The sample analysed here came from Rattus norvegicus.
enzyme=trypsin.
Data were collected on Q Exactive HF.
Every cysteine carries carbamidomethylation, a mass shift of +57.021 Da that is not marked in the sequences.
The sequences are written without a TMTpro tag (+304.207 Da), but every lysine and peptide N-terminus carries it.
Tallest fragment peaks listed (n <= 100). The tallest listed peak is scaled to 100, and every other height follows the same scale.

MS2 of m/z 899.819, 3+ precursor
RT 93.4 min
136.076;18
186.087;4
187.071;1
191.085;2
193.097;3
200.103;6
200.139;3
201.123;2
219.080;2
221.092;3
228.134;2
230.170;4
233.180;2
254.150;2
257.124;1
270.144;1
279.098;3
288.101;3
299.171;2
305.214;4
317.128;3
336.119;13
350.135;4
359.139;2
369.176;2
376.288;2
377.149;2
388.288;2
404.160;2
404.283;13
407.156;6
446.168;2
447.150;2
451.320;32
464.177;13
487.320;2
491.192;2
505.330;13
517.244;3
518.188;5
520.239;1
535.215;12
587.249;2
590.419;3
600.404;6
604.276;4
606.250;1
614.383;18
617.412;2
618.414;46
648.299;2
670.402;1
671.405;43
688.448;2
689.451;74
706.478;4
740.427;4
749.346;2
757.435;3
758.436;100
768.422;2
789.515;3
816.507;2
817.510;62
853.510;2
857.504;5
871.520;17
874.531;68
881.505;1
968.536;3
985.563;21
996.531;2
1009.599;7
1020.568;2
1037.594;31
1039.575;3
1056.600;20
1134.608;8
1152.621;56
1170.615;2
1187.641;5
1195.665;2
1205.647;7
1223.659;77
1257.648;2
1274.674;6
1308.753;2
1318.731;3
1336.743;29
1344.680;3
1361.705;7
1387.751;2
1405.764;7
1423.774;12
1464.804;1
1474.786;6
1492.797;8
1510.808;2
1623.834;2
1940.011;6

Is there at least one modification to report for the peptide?
No.

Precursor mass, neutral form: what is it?
In daltons, 2696.435, from (m/z − 1.00728) × 3.

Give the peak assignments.
- y(4), 758.436
- b(9), 1223.659
- b(4), 689.451
- b(6), 874.531
- b(5), 817.510
- b(8), 1152.621
- b(3), 618.414
- y(3), 671.405
- y(1), 451.320
- b(7), 1037.594
- b(10), 1336.743
- y(6), 985.563
- y(7), 1056.600
- Imm-Y, 136.076
- y(2), 614.383
- y(5), 871.520
- int. QGYD, 464.177
- b(1), 404.283
- b(2), 505.330
- int. GYD, 336.119
- b(11), 1423.774
- b(8)-H2O, 1134.608
- b(12)-H2O, 1492.797
- a(7), 1009.599
- y(10), 1361.705
- b(9)-H2O, 1205.647
- b(11)-H2O, 1405.764
- b(3)-H2O, 600.404
- int. GYDA, 407.156
- b(16), 1940.011
- y(11), 1474.786
- int. AQ, 200.103
- y(9), 1274.674
- y(8), 1187.641
- b(6)-NH3, 857.504
- cleaved tag, 305.214
- int. QG, 186.087
- int. YDA, 350.135
- y(4)-H2O, 740.427
- y(7)-NH3, 1039.575
- int. GY-CO, 193.097
- int. YD, 279.098
- y(6)-NH3, 968.536
- y(10)-NH3, 1344.680
- a(3), 590.419
- a(5), 789.515
- int. NI-CO, 200.139
- int. MAN, 317.128
- int. GY, 221.092
- b(10)-H2O, 1318.731
- int. NI, 228.134
- a(1), 376.288
- int. SM, 219.080
- y(5)-H2O, 853.510
- a(9), 1195.665
- int. SSMA, 377.149
- b(7)-NH3, 1020.568
- y(9)-NH3, 1257.648
- int. LS, 201.123
- b(12), 1510.808
- a(10), 1308.753
- y(8)-NH3, 1170.615
- int. ANI, 299.171
- int. SMAN, 404.160
- b(13)-H2O, 1623.834
- int. SM-CO, 191.085
- b(2)-H2O, 487.320
- int. AQG, 257.124
- int. DA, 187.071

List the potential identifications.
VTIAQGYDALSSMANISGYK
Est. probability: 99%

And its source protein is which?
proton-translocating NAD(P)(+) transhydrogenase (Nnt, A0A8I6A0P0), residues 238 to 257.